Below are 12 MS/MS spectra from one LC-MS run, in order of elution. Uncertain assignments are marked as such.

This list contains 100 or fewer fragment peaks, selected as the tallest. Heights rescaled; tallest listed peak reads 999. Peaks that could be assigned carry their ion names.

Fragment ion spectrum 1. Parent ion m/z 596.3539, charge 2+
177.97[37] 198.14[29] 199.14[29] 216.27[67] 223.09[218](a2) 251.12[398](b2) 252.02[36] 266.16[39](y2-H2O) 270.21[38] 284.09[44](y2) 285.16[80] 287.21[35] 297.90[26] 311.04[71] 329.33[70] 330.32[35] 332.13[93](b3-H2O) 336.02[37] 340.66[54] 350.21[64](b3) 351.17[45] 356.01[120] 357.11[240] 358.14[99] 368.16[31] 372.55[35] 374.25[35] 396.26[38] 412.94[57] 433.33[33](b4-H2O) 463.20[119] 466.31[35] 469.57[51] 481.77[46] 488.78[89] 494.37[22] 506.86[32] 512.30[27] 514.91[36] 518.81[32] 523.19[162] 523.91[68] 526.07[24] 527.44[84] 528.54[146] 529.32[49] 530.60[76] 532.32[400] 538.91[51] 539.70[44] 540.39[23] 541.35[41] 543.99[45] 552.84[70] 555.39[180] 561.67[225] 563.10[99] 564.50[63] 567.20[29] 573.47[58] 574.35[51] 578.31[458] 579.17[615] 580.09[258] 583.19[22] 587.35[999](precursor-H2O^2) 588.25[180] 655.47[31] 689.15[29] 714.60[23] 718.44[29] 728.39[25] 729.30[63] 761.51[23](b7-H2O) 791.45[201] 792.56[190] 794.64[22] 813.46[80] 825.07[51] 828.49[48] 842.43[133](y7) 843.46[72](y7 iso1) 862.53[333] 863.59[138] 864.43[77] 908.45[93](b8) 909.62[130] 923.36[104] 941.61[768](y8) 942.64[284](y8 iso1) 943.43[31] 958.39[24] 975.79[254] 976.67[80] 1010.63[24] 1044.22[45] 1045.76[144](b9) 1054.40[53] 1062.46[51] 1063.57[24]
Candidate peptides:
1. HIVTSKIEHK	confident
Chemical formula: C53H90N16O15 | Monoisotopic mass: 1190.6772 Da | Error: +13.5 ppm

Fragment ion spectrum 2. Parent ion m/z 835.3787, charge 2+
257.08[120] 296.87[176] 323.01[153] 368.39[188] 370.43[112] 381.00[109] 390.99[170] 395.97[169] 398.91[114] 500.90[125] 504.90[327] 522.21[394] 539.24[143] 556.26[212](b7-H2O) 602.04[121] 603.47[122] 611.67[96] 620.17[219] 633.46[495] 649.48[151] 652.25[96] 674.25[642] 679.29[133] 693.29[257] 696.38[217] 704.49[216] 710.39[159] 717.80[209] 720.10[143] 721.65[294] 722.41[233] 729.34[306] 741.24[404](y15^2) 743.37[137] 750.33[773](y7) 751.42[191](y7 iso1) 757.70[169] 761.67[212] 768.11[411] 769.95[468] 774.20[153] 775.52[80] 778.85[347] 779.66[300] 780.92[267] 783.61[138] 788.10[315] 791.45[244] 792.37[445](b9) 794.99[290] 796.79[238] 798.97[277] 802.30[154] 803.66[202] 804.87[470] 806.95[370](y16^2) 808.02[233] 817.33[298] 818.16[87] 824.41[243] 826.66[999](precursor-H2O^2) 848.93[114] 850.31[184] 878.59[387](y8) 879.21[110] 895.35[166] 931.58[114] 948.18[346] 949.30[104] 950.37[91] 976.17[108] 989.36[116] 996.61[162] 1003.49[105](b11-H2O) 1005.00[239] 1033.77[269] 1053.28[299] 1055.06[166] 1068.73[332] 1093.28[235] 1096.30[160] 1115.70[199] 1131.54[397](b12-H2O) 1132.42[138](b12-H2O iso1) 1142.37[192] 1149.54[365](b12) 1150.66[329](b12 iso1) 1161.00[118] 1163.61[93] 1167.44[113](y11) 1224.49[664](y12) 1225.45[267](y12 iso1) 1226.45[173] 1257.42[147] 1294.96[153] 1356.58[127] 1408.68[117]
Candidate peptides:
1. GMGSLGAM[Oxidation]AQTQGSSDR	confident
Chemical formula: C63H108N22O27S2 | Monoisotopic mass: 1668.7196 Da | Error: +13.9 ppm

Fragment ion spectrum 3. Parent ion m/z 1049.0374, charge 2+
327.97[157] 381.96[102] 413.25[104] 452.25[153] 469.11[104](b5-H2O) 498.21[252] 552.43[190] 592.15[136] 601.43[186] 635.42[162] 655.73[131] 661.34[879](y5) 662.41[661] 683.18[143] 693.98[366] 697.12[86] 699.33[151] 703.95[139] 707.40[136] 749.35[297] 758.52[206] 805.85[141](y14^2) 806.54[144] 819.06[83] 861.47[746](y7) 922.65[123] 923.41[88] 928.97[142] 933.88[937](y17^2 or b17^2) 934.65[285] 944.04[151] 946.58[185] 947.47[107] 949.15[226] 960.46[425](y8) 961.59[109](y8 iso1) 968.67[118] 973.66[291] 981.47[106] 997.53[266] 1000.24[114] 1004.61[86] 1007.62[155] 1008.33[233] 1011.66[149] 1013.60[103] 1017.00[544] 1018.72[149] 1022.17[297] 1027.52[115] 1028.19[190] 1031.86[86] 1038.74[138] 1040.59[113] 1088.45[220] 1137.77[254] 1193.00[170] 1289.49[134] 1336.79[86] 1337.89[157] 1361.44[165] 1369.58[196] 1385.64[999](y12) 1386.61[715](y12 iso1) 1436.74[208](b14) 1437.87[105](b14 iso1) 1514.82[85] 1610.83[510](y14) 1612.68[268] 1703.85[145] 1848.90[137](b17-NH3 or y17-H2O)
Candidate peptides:
1. TEGAQPKPNDVVTVHYEGR	confident
Chemical formula: C90H141N27O31 | Monoisotopic mass: 2096.0287 Da | Error: +15.0 ppm

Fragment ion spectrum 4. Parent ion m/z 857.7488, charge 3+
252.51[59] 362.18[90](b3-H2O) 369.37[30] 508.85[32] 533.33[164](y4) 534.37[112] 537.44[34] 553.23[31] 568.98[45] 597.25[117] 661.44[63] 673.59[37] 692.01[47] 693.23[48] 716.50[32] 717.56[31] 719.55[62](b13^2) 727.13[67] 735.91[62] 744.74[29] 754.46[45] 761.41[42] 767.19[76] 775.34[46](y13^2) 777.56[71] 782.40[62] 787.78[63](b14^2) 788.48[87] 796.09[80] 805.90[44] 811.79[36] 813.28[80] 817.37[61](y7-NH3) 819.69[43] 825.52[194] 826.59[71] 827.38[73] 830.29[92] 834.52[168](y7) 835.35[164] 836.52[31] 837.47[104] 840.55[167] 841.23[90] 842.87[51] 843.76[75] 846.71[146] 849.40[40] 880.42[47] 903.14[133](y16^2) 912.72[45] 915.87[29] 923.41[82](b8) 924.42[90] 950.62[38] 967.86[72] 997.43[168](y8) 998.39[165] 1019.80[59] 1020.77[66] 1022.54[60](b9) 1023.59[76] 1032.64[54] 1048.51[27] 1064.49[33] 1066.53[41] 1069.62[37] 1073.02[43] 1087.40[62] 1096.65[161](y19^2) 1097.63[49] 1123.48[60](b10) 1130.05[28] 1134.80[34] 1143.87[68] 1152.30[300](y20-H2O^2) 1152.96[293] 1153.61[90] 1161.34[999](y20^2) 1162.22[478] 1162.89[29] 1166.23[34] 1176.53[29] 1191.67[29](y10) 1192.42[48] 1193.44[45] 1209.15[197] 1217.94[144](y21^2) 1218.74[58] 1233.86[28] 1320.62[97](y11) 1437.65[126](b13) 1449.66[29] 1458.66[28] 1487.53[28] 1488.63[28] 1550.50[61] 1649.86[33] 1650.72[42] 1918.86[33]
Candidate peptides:
1. HIEEEEGVVTQEGHYSVDEKTR	confident
Chemical formula: C108H167N31O42 | Monoisotopic mass: 2570.1885 Da | Error: +14.0 ppm

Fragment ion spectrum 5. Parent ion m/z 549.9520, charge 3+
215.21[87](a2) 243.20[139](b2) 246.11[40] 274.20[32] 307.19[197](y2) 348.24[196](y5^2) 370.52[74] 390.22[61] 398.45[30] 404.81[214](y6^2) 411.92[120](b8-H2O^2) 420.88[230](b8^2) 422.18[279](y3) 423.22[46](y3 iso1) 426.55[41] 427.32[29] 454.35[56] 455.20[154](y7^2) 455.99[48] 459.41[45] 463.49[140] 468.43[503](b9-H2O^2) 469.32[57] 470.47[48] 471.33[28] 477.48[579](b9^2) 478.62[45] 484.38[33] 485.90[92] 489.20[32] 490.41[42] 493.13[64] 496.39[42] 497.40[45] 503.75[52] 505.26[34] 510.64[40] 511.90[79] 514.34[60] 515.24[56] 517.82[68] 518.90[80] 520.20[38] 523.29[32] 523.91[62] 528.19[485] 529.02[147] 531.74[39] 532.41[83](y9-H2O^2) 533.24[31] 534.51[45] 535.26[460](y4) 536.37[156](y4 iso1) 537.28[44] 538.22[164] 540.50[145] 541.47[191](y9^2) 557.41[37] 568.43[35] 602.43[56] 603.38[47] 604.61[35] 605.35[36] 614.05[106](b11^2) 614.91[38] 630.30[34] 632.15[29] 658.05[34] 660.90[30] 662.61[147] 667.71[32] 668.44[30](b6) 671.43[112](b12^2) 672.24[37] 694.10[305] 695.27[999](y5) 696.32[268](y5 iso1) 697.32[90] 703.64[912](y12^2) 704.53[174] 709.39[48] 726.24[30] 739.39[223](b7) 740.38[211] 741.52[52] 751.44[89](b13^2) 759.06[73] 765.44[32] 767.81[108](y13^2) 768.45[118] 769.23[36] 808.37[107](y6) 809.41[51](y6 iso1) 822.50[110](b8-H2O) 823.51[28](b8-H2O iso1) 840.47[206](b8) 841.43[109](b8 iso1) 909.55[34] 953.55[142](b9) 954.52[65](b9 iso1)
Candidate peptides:
1. LEARPTATLC[Carbamidomethyl]IDC[Carbamidomethyl]K	confident
Chemical formula: C68H118N20O23S2 | Monoisotopic mass: 1646.8120 Da | Error: +13.4 ppm

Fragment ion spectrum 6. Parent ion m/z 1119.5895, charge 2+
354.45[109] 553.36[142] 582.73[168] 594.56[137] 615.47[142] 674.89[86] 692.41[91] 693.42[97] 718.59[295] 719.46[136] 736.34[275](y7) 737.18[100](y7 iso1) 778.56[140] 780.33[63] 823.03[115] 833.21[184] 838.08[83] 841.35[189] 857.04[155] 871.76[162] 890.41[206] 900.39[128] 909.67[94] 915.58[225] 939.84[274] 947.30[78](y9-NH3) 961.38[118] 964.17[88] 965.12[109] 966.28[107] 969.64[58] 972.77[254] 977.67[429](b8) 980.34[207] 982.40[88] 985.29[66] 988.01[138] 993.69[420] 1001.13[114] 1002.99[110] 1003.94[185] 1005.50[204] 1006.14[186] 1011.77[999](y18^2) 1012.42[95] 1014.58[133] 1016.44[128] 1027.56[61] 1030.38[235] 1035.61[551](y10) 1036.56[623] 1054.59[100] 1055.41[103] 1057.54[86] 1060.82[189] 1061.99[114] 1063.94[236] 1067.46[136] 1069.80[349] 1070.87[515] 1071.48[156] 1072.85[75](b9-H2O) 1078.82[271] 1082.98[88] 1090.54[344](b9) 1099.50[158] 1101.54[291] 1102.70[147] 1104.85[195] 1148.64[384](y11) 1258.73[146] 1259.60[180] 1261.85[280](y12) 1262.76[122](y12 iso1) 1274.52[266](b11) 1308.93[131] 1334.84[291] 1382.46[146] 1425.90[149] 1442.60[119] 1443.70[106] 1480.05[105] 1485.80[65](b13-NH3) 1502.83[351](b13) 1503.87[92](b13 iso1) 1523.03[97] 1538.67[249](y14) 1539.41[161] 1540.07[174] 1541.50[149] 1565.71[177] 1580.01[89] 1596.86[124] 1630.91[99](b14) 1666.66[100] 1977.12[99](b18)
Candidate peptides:
1. TDIQNKNYIIALDQGTTSSR	confident
Chemical formula: C94H156N28O35 | Monoisotopic mass: 2237.1288 Da | Error: +15.9 ppm

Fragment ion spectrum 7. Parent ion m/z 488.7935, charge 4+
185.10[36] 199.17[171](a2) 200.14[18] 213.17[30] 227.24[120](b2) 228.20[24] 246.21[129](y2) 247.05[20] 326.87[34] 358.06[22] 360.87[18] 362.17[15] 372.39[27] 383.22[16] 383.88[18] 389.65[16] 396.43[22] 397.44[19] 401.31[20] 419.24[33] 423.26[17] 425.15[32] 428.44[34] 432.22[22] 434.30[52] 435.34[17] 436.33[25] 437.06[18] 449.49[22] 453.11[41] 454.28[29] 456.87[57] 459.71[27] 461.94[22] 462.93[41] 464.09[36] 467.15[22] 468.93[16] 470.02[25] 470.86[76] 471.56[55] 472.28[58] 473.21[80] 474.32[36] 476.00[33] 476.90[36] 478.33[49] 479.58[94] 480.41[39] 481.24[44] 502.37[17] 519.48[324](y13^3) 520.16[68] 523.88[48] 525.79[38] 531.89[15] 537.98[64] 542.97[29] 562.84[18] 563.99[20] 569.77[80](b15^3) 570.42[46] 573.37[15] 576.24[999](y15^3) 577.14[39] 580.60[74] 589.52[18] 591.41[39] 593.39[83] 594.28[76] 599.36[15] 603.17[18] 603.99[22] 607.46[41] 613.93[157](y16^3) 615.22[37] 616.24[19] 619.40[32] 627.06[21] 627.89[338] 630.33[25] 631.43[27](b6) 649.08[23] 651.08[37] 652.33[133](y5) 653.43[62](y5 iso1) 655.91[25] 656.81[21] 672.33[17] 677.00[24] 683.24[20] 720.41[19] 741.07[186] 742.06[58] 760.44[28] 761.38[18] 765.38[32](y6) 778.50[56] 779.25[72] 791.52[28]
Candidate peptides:
1. LIAVPHDKLTVLYQDVK	probable
Chemical formula: C91H150N22O25 | Monoisotopic mass: 1951.1142 Da | Error: +15.7 ppm

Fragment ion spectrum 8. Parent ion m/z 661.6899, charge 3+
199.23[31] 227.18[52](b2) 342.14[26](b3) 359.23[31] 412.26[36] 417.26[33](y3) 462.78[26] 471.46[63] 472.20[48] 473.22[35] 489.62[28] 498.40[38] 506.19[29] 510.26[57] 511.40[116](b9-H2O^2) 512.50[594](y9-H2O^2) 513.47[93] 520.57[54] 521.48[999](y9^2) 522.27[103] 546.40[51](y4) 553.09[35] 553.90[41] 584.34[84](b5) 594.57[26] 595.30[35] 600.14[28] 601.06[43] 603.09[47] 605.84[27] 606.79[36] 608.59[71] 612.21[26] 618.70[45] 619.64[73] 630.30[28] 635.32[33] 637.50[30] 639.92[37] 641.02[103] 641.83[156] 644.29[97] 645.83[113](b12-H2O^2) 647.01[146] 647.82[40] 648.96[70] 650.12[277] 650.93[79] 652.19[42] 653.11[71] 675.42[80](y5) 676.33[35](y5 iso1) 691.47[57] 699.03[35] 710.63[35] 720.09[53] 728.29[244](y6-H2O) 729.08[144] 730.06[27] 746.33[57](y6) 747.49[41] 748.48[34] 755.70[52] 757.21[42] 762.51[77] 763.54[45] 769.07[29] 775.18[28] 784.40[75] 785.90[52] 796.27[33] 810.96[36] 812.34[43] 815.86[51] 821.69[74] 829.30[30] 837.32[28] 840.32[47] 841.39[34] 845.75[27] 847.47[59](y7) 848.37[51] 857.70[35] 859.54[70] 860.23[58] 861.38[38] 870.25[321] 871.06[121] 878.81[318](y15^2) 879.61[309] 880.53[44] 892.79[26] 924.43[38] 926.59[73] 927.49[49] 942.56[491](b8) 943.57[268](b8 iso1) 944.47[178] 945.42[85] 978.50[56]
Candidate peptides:
1. LLDELKETPPTAEELER	confident
Chemical formula: C86H143N21O32 | Monoisotopic mass: 1982.0208 Da | Error: +13.6 ppm

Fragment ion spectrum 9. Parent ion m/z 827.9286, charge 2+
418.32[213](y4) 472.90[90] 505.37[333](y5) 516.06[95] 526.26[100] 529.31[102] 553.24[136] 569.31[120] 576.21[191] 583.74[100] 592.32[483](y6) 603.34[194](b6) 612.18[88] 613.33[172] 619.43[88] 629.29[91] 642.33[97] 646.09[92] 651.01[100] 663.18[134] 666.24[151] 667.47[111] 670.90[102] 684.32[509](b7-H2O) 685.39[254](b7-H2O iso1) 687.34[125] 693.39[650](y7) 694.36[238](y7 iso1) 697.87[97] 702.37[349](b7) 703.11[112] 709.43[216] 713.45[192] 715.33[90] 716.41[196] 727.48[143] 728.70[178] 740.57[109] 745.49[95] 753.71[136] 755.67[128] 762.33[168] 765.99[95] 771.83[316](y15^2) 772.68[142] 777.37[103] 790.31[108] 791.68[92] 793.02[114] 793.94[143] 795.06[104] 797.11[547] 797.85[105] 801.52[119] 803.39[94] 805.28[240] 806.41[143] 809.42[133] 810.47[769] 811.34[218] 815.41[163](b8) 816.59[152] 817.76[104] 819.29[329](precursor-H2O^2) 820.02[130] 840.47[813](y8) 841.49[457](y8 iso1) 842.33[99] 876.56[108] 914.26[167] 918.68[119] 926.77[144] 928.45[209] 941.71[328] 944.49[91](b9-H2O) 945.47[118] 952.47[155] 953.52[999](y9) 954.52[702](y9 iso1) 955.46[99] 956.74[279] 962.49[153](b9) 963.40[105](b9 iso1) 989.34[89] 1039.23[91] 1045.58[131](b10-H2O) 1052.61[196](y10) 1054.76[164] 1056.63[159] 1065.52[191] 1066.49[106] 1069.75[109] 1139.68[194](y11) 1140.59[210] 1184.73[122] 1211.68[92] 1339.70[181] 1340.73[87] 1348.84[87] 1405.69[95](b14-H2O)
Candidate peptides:
1. LSEDASVLFTSSSVGR	likely
2. LSEDASVIFTSSSVGR	unlikely
Mass alone cannot separate the I and L versions.

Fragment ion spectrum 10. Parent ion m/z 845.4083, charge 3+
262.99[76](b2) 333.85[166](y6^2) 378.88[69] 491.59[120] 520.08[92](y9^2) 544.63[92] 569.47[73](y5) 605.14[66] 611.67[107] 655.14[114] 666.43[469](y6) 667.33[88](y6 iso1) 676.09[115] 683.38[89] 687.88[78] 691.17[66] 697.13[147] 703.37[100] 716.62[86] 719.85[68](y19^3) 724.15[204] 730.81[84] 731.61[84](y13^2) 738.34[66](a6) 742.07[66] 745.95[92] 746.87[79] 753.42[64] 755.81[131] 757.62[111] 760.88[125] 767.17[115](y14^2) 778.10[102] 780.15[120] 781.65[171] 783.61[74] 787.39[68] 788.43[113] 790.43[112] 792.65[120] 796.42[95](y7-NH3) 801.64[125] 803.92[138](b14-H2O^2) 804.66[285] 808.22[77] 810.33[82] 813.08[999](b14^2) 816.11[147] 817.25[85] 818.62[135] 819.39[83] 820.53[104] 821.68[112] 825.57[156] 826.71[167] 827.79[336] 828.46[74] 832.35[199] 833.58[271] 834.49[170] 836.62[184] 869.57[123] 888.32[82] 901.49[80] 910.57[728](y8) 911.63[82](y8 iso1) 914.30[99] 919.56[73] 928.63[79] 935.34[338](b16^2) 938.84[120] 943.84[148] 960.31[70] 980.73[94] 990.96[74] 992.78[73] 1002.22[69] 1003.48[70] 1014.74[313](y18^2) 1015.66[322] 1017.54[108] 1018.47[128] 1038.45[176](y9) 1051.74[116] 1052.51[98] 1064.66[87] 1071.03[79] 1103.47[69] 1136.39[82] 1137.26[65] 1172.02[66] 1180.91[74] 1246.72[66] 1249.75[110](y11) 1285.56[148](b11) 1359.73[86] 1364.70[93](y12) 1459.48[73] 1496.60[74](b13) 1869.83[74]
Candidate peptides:
1. DM[Oxidation]DQPYVHAPDPNQPFPPLPSR	confident
Chemical formula: C113H164N30O35S | Monoisotopic mass: 2533.1696 Da | Error: +13.2 ppm

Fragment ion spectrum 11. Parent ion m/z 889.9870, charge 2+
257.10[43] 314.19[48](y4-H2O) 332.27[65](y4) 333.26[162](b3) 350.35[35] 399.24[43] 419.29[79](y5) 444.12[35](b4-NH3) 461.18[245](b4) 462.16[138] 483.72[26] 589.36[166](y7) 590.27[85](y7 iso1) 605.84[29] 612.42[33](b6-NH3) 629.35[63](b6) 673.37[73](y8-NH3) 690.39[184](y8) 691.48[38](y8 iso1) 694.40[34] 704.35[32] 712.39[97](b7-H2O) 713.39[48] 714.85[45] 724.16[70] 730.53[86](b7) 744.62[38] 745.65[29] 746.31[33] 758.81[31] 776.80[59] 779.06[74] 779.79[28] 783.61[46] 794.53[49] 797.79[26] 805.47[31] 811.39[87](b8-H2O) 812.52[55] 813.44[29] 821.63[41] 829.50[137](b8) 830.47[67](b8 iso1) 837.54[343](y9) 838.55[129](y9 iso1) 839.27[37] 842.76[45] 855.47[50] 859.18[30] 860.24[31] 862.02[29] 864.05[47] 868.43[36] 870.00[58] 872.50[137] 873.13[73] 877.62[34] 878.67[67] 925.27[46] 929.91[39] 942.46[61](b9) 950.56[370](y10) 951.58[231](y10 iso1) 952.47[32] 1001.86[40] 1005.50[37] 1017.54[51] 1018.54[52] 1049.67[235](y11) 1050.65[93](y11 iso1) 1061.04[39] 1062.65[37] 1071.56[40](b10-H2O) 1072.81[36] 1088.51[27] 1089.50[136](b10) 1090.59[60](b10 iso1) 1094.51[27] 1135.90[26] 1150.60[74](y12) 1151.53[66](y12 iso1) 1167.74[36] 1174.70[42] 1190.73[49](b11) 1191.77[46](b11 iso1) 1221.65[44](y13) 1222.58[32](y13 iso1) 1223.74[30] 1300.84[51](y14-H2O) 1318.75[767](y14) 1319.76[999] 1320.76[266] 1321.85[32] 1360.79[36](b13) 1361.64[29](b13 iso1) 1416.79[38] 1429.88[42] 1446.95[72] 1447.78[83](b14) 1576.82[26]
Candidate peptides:
1. FGQQPATVLFTGLSGAGK	confident
Chemical formula: C81H127N21O24 | Monoisotopic mass: 1777.9363 Da | Error: +13.0 ppm

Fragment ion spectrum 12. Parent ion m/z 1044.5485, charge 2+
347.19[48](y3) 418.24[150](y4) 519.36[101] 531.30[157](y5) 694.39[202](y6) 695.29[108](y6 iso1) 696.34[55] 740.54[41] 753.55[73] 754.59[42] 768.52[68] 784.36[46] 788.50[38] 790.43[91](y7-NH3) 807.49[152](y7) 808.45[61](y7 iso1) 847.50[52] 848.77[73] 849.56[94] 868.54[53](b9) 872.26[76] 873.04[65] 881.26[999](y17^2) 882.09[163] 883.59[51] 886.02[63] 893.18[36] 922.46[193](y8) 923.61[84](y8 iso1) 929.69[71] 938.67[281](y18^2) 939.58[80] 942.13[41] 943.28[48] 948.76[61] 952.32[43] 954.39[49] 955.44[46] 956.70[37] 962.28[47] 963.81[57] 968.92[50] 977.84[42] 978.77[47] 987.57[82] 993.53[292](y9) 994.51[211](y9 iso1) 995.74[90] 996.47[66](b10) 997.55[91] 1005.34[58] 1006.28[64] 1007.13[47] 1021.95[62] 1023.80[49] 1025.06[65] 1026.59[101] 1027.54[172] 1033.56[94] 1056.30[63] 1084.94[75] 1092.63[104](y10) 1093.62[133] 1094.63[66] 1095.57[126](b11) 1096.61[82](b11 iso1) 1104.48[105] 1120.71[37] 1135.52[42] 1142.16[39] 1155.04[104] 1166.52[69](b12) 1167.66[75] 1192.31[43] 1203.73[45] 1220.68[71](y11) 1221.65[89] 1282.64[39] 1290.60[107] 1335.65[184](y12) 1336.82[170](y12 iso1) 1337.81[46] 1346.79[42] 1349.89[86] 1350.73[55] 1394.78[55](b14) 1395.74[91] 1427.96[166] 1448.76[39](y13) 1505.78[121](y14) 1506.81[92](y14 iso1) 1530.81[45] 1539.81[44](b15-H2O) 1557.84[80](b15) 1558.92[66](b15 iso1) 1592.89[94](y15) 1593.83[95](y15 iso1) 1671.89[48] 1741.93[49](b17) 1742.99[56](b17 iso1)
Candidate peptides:
1. VIDPASGLDQVADLYLADGR	confident
Chemical formula: C91H146N24O32 | Monoisotopic mass: 2087.0535 Da | Error: +13.9 ppm

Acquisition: Cells washed in phosphate buffer, sonicated, proteins precipitated with 2D Clean-Up kit, resuspended in urea buffer; label-free LC-MS/MS on Orbitrap Fusion. Sample conditions: organism: Azotobacter chroococcum; strain: NCIMB 8003; material: cells. Proteolytic enzyme: trypsin. Instrument and fragmentation method: Orbitrap Fusion, CID. Low-resolution MS/MS; allow 0.5 m/z on fragment masses.